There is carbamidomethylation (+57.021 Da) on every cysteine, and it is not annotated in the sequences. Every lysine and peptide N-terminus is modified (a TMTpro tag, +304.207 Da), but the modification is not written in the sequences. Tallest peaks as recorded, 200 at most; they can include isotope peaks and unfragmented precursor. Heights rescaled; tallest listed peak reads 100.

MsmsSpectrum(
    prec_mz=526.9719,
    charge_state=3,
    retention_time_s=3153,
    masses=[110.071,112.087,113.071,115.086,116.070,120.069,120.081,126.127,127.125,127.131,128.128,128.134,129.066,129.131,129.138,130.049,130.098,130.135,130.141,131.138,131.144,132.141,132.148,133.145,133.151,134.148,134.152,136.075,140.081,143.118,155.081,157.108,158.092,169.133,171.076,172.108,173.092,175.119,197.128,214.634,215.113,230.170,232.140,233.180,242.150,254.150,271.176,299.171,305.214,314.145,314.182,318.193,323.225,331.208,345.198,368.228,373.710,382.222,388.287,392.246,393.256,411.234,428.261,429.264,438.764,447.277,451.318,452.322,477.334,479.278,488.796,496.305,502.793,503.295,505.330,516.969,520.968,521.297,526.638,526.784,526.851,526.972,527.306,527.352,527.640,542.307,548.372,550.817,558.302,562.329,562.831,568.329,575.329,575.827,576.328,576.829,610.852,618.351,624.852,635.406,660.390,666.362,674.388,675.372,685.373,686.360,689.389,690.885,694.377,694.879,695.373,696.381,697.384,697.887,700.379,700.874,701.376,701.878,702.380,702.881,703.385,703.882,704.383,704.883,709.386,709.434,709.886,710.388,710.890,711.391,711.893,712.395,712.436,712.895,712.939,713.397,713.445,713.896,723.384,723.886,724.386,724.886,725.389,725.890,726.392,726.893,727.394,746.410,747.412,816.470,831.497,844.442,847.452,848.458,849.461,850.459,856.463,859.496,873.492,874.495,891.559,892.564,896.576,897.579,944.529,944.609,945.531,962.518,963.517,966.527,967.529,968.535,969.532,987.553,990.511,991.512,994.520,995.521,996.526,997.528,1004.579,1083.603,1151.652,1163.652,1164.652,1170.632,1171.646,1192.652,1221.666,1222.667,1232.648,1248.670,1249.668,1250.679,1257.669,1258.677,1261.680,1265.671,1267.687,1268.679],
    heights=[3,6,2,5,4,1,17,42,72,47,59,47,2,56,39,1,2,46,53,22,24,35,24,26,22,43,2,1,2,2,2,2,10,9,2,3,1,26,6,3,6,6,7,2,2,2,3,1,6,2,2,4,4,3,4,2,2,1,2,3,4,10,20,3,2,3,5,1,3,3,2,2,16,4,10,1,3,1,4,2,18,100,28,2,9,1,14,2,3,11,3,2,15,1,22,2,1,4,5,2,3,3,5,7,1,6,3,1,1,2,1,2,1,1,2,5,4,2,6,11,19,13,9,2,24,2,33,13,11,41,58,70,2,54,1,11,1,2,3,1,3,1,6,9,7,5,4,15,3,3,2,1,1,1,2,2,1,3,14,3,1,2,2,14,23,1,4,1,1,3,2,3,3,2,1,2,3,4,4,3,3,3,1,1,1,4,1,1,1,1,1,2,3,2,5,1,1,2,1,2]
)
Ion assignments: imm(R-NH3) = 112.087, imm(F) = 120.081, tag reporter = 126.127, tag reporter = 127.125, tag reporter = 127.131, tag reporter = 128.128, tag reporter = 128.134, tag reporter = 129.131, tag reporter = 129.138, tag reporter = 130.135, tag reporter = 130.141, tag reporter = 131.138, tag reporter = 131.144, tag reporter = 132.141, tag reporter = 132.148, tag reporter = 133.145, tag reporter = 133.151, tag reporter = 134.148, tag reporter = 134.152, y1-H2O = 157.108, y1-NH3 = 158.092, y1 = 175.119, y4^2 = 214.634, y2-NH3 = 215.113, y2 = 232.140, internal AGL = 242.150, internal PVG = 254.150, internal GLQ = 299.171, cleaved tag = 305.214, y3-NH3 = 314.182, b3^2 = 318.193, y3 = 331.208, b4-NH3^2 = 345.198, b5-NH3^2 = 373.710, b5^2 = 382.222, b1 = 392.246, y4-NH3 = 411.234, y4 = 428.261, y4+i = 429.264, b6^2 = 438.764, b2 = 479.278, b7^2 = 502.793, b7^2+i = 503.295, prec-H2O^3 = 520.968, prec^3 = 526.972, prec^3+i = 527.306, prec^3+2i = 527.640, y10-NH3^2 = 542.307, y10^2 = 550.817, y5-NH3 = 558.302, y5 = 575.329, b8^2 = 576.328, b8^2+i = 576.829, b3-NH3 = 618.351, b9^2 = 624.852, b10^2 = 674.388, y6-NH3 = 686.360, b4-NH3 = 689.389, y6 = 703.385, y6+i = 704.383, b5-NH3 = 746.410, b5-NH3+i = 747.412, y7 = 816.470, y8-NH3 = 856.463, b6-NH3 = 859.496, y8 = 873.492, y8+i = 874.495, y9 = 944.529, y9+i = 945.531, b7-NH3 = 987.553, b7 = 1004.579, y10-NH3 = 1083.603, b8 = 1151.652, y11-NH3 = 1170.632, y11-NH3+i = 1171.646
Sequence: SSRAGLQFPVGR
Confidence: secure
Modified residues: only the fixed ones
Molecular formula: C63[13C]7H116N20[15N]2O19
Calculated monoisotopic mass: 1577.8963 Da
Share of listed intensity explained: 63%
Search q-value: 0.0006
Residues whose order the peaks leave open: none

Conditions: Taxonomy: Homo sapiens. Peptides were produced with trypsin as the protease. Fragment spectra were generated by HCD and measured on Orbitrap Exploris 480.